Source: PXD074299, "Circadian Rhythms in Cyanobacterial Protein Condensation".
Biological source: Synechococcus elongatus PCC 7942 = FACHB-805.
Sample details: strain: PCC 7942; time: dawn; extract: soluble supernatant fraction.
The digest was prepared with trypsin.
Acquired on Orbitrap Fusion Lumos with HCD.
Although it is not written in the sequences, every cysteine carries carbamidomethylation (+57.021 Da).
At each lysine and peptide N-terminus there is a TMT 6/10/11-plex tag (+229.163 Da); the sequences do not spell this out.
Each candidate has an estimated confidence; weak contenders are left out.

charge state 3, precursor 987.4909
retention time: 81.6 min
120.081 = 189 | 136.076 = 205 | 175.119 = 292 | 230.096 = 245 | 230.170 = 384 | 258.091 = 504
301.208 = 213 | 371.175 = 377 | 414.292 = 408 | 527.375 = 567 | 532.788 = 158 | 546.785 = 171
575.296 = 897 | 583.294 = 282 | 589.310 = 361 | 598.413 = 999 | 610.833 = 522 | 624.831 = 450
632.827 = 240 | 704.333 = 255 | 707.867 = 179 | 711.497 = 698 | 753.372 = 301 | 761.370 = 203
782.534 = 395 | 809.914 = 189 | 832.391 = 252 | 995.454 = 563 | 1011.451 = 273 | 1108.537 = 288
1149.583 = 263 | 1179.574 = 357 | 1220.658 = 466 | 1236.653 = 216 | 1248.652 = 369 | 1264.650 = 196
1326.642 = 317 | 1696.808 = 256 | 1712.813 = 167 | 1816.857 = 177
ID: RTYEQGQGVP(ox)CLFAIYQDASGQAR 0.70
Neutral mass: 2959.451 Da
Fragment assignments:
| m/z | ion |
|---|---|
| 120.08 | immonium F |
| 136.08 | immonium Y |
| 175.12 | y1 |
| 230.17 | tag ion |
| 546.79 | b7²⁺ |
| 575.30 | b8²⁺ |
| 589.31 | y6 |
| 624.83 | b9²⁺ |
| 704.33 | y7 |
| 761.37 | b11²⁺ |
| 832.39 | y8 |
| 995.45 | y9 |
| 1108.54 | y10 |
| 1149.58 | b8 |
| 1179.57 | y11 |
| 1220.66 | a9 |
| 1248.65 | b9 |
| 1326.64 | y12 |
| 1712.81 | y15 |